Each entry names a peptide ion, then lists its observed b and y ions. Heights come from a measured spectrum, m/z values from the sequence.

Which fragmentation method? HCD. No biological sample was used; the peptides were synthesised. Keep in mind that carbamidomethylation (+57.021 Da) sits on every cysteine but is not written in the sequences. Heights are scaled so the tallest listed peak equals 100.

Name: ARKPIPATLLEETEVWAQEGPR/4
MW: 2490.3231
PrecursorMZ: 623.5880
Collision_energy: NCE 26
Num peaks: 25
175.119 5 y1
272.172 7 y2
293.651 2 y5²⁺
329.193 19 y3
422.209 19 y7²⁺
440.594 2 b12³⁺
458.236 17 y4
471.743 5 y8²⁺
474.803 5 b9²⁺
531.345 7 b10²⁺
566.377 5 b5
586.294 38 y5
595.866 12 b11²⁺
612.340 5 b16³⁺
636.019 2 b17³⁺
657.331 50 y6
660.388 21 b12²⁺
710.912 19 b13²⁺
773.078 10 b21³⁺
775.433 100 b14²⁺
824.967 76 b15²⁺
843.411 62 y7
918.007 10 b16²⁺
942.479 14 y8
953.525 5 b17²⁺

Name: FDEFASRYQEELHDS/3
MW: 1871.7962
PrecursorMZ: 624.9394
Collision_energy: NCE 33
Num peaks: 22
106.050 2 y1
221.077 4 y2
236.114 8 y4²⁺
263.103 100 b2
358.136 88 y3
365.156 2 y6²⁺
392.145 34 b3
471.220 17 y4
539.214 2 b4
588.768 4 y9²⁺
600.262 7 y5
632.284 21 y10²⁺
637.278 1 b10²⁺
667.802 44 y11²⁺
729.305 5 y6
741.336 35 y12²⁺
805.858 32 y13²⁺
857.364 1 y7
863.371 30 y14²⁺
1020.427 4 y8
1263.560 2 y10
1334.597 1 y11

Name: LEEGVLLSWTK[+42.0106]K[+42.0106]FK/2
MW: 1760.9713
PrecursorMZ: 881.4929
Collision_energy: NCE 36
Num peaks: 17
147.113 11 y1
243.134 85 b2
294.181 15 y2
372.177 17 b3
429.198 23 b4
464.287 70 y3
528.266 13 b5
634.392 54 y4
641.350 4 b6
735.440 53 y5
921.519 42 y6
1008.551 100 y7
1121.635 54 y8
1234.719 48 y9
1333.788 4 y10
1390.809 10 y11
1519.852 4 y12

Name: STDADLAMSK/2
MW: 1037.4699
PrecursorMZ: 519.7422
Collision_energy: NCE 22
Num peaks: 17
147.113 3 y1
189.087 52 b2
234.145 9 y2
304.114 12 b3
365.185 6 y3
375.151 7 b4
425.702 4 y8²⁺
436.222 9 y4
476.226 10 y9²⁺
490.178 4 b5
603.262 3 b6
664.333 21 y6
674.299 2 b7
735.371 25 y7
805.340 2 b8
850.398 100 y8
951.445 2 y9